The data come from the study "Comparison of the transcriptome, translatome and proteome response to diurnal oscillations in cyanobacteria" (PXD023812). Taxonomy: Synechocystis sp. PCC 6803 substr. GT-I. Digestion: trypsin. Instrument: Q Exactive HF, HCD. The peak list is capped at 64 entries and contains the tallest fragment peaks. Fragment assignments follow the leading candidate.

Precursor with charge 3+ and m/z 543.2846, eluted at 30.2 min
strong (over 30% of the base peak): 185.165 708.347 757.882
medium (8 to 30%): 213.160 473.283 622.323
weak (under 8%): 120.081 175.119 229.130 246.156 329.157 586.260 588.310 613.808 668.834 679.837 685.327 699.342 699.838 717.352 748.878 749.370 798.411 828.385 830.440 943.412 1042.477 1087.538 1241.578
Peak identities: 175.12 [y(1)] | 246.16 [y(2)] | 473.28 [y(4)] | 588.31 [y(5)] | 717.35 [y(6)] | 830.44 [y(7)] | 1087.54 [y(9)] | 622.32 [y(10) 2+] | 679.84 [y(11) 2+] | 708.35 [y(12) 2+] | 757.88 [y(13) 2+] | 213.16 [b(2)] | 798.41 [b(7)] | 229.13 [y(2)-NH3] | 699.34 [y(6)-H2O] | 613.81 [y(10)-NH3 2+] | 699.84 [y(12)-NH3 2+] | 748.88 [y(13)-H2O 2+] | 749.37 [y(13)-NH3 2+] | 185.17 [a(2)] | 329.16 [int(GDR)]
Ranking:
1. IVGDRQELEDNLAR - almost certain
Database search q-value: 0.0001; From protein: Pyridoxine/pyridoxamine 5'-phosphate oxidase (pdxH, P74211); Protein positions: 145-158; Species: Synechocystis sp.; Observed mass: 1626.832 Da; Stretches of unproven order: Q6-E7, N11-L12